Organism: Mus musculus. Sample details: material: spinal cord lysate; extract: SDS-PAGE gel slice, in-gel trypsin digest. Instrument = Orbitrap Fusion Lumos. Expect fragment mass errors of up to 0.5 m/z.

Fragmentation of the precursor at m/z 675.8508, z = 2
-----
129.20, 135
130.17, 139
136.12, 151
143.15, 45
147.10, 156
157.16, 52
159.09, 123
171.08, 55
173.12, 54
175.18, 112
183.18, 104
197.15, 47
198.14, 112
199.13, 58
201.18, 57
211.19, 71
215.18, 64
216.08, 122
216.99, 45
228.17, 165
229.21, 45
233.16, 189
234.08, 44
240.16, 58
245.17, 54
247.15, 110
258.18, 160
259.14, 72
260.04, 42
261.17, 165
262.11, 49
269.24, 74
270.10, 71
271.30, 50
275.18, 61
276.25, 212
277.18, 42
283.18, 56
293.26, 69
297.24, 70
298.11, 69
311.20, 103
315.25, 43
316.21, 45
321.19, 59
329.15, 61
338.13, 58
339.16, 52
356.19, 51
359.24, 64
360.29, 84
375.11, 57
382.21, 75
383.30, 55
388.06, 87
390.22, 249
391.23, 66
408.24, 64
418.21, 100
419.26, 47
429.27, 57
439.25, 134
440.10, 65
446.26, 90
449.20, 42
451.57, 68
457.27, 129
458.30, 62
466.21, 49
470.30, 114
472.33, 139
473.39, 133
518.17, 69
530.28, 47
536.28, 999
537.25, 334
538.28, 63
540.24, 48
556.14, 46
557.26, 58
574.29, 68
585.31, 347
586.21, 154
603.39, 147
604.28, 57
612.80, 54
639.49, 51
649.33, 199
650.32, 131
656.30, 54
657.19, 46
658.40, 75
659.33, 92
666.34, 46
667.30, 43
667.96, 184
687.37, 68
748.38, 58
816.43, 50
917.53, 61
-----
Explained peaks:
m/z 147.10: y1
m/z 276.25: y2
m/z 439.25: y3
m/z 536.28: y4
m/z 649.33: y5
m/z 748.38: y6
m/z 275.18: b2
m/z 603.39: b5
m/z 129.20: y1-18
m/z 585.31: b5-18
m/z 247.15: a2
m/z 360.29: a3
m/z 258.18: y2-18 or b2-17
m/z 136.12: imm. Y
m/z 537.25: y4 M+1
m/z 586.21: b5-18 M+1
m/z 604.28: b5 M+1
Interpretation: (-nh3)-QYLNTVIPYEK
How sure: secure
PTMs: ammonia loss on the N-terminus
Calculated monoisotopic mass: 1349.6867 Da
Precursor error: +0.2 ppm
Share of listed intensity explained: 36%
Protein: Fasciculation and elongation protein zeta-1 (Fez1, Q8K0X8)
Location: 340-350
Neutral mass: 1349.687 Da